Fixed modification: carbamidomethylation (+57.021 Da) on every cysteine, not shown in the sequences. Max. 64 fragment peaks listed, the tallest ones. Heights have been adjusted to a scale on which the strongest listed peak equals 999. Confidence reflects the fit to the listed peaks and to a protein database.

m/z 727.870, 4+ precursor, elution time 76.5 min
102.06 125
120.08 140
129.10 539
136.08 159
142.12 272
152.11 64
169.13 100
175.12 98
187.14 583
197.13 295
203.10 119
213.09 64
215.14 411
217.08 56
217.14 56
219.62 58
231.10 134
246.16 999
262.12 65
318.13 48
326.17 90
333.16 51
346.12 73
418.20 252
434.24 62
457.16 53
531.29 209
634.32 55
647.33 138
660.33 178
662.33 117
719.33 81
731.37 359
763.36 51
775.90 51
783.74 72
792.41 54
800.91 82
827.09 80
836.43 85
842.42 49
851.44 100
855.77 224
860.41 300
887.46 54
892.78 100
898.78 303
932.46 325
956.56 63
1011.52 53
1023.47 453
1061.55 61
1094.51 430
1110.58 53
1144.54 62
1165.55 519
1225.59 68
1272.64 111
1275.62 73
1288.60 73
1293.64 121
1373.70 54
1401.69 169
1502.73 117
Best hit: ITESEEVVSREVSGIKAAYEAELGDAR (firm)
Modifications: none
Molecular formula: C123H202N34O47
Monoisotopic mass: 2907.4462 Da
Matched intensity: 72%
Bonds covered: 19 of 26
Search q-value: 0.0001
Protein: Prelamin-A/C (LMNA, P02545)
Species: Homo sapiens
Residues the ladder does not order: S4-E5, S9-V12, S13-G14, G24-D25
Fragment assignments:
| m/z | ion |
|---|---|
| 175.12 | y1 |
| 246.16 | y2 |
| 418.20 | y4 |
| 531.29 | y5 |
| 660.33 | y6 |
| 731.37 | y7 |
| 860.41 | y8 |
| 1023.47 | y9 |
| 1094.51 | y10 |
| 1165.55 | y11 |
| 1293.64 | y12 |
| 647.33 | y12^2 |
| 775.90 | y15^2 |
| 1011.52 | y19^2 |
| 1110.58 | y21^2 |
| 783.74 | y22^3 |
| 855.77 | y24^3 |
| 898.78 | y25^3 |
| 932.46 | y26^3 |
| 215.14 | b2 |
| 1502.73 | b14 |
| 1275.62 | y12-H2O |
| 197.13 | b2-H2O |
| 326.17 | b3-H2O |
| 187.14 | a2 |
| 203.10 | TE-CO internal |
| 213.09 | TE-H2O internal |
| 217.08 | ES internal |
| 231.10 | TE internal |
| 318.13 | TES internal |
| 346.12 | ESE internal |
| 434.24 | KAAY internal |
| 102.06 | imm(E) |
| 136.08 | imm(Y) |

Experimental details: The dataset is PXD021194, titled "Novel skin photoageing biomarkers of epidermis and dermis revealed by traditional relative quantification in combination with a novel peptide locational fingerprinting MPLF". The sample analysed here came from Homo sapiens. Epidermis and dermis were separated with EDTA and homogenised in 8 M urea, digested with trypsin SMART beads, reduced, alkylated, extracted with ethyl acetate and desalted on R3 resin; CSH C18 nanoLC, Q Exactive HF, data-dependent acquisition. Digestion: trypsin.